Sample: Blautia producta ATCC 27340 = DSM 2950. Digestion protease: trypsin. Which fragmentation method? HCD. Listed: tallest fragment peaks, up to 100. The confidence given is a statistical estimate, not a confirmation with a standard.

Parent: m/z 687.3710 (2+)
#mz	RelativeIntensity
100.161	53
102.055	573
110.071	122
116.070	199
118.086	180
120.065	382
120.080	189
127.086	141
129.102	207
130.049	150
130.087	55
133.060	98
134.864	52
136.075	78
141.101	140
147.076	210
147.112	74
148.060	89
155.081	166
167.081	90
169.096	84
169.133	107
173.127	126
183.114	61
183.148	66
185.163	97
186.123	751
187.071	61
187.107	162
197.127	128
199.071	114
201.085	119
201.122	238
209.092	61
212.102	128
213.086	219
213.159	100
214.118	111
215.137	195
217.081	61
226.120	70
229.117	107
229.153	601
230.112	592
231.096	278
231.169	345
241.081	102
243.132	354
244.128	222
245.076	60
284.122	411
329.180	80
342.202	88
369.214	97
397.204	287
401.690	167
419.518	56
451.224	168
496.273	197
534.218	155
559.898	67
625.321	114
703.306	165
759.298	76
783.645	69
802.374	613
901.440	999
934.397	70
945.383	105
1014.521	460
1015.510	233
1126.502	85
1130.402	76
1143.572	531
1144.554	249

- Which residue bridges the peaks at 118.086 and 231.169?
  Spacing 113.083 -> leucine or isoleucine (L/I), residue mass 113.084.

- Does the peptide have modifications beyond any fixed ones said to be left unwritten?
  No.

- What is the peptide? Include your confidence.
  KGDAAMEVVLELV (secure, 99%)

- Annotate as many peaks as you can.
  Imm-E	102.055
y(1)	118.086
b(2)-NH3	169.096
b(2)	186.123
y(2)-H2O	213.159
y(2)	231.169
b(3)-NH3	284.122
y(3)-H2O	342.202
b(8)^2	401.690
b(9)^2	451.224
b(7)	703.306
b(8)	802.374
b(9)	901.440
b(10)	1014.521
b(11)	1143.572